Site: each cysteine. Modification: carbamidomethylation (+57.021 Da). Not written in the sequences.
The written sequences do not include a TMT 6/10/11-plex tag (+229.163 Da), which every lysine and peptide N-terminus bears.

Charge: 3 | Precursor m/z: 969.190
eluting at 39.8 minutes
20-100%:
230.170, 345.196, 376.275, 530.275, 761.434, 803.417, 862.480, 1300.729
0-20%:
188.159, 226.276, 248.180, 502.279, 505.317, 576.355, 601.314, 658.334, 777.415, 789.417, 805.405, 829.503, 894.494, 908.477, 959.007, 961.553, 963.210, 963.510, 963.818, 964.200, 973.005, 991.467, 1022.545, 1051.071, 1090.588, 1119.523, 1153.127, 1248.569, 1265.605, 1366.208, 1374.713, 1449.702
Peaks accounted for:
230.170 → cleaved tag
345.196 → b1
376.275 → y1
502.279 → a3
505.317 → y2
530.275 → b3
576.355 → y3
601.314 → b4
658.334 → b5
761.434 → y5
803.417 → b11(2+)
805.405 → b6
829.503 → y11(2+)
862.480 → y6
908.477 → b13(2+)
961.553 → y7
963.510 → precursor-17(3+)
973.005 → b14(2+)
991.467 → b8
1022.545 → b15(2+)
1051.071 → y15(2+)
1090.588 → y8
1119.523 → b9
1153.127 → y17(2+)
1248.569 → b10
1300.729 → y10
Peptide candidates:
1. DGQAGFGEQEKPLEVTGQAEK (99%)
Chemical formula: C118[13C]12H208N29[15N]3O42; Calculated monoisotopic mass: 2904.5438 Da; Backbone bonds with an ion: 16 of 20; Protein match: Protein unc-13 homolog B (UNC13B, O14795); Neutral mass: 2904.548 Da; Order not shown by the fragments: G2-Q3, G7-E8, P12-L13, G17-Q18

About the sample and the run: In terms of species, the sample is from Homo sapiens. The peptides come from proteins digested with trypsin. Acquisition: HCD on Orbitrap Fusion.